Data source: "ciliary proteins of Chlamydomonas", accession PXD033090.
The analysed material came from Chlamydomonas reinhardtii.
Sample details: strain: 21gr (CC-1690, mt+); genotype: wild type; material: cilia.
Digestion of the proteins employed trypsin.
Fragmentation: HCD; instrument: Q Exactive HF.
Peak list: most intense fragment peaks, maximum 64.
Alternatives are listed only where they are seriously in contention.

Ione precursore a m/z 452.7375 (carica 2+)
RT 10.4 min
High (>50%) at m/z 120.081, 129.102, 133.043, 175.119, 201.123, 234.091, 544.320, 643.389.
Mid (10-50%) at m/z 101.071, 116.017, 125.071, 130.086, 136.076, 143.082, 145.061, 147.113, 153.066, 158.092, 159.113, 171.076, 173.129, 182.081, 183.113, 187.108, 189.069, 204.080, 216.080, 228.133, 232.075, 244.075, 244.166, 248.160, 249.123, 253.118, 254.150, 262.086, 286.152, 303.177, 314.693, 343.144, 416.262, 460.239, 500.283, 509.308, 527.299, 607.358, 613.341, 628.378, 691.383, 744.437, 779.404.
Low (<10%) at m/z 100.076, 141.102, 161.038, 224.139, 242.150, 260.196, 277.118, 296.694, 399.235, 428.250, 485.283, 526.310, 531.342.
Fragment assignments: 175.119 y1+, 303.177 y2+, 416.262 y3+, 544.320 y4+, 643.389 y5+, 744.437 y6+, 262.086 b2+, 158.092 y1-NH3+, 286.152 y2-NH3+, 399.235 y3-NH3+, 526.310 y4-H2O+, 527.299 y4-NH3+, 244.075 b2-H2O+, 343.144 b3-H2O+, 133.043 a1+, 234.091 a2+, 101.071 imm. Q
Best hit: C[Carbamidomethyl]TVQLQR
Posterior probability: 0.99
Modified residues: carbamidomethylation on C1; Elemental formula: C36H65N13O12S; Calculated monoisotopic mass: 903.4596 Da; Error: +0.9 ppm; Share of listed intensity explained: 41%; Cleavages seen: 6 of 6; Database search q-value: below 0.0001; Protein: Uncharacterized protein (CHLRE_09g392282v5, A0A2K3DE97); Precursor neutral mass: 903.460 Da